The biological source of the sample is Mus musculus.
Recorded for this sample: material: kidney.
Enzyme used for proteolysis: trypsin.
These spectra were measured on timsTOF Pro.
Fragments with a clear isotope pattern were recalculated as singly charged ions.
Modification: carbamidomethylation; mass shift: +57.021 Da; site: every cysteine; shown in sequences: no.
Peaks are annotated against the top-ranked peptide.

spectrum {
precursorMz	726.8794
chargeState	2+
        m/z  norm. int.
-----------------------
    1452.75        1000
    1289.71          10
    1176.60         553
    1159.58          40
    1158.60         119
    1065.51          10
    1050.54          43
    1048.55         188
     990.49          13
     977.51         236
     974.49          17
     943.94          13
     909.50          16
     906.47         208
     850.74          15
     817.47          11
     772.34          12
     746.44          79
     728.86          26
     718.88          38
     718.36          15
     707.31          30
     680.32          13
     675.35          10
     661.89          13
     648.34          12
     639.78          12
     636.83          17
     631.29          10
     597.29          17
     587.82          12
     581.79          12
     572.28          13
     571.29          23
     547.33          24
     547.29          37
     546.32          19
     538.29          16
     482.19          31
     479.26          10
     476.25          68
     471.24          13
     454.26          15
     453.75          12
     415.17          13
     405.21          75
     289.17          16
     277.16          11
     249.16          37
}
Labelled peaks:
mz,ion
546.32,y5+
746.44,y6+
906.47,y7+
453.75,y7++
977.51,y8+
1048.55,y9+
1176.60,y10+
1289.71,y11+
405.21,b3+
476.25,b4+
547.29,b5+
707.31,b6+
1065.51,b9+
597.29,b10++
1158.60,y10-H2O+
1159.58,y10-NH3+
636.83,y11-NH3++
249.16,a2+
718.36,parent-NH3++
1452.75,parent+
Sequences that fit: {"YIQAACK[+72.0211]TGQIK": "fairly confident"}
Modifications: lactylation on K7; Chemical formula: C63H105N17O20S; Precursor error: -0.0 ppm; Share of listed intensity explained: 85%; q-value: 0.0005; Measured neutral mass: 1451.744 Da; Order not shown by the fragments: T8-G9, I11-K12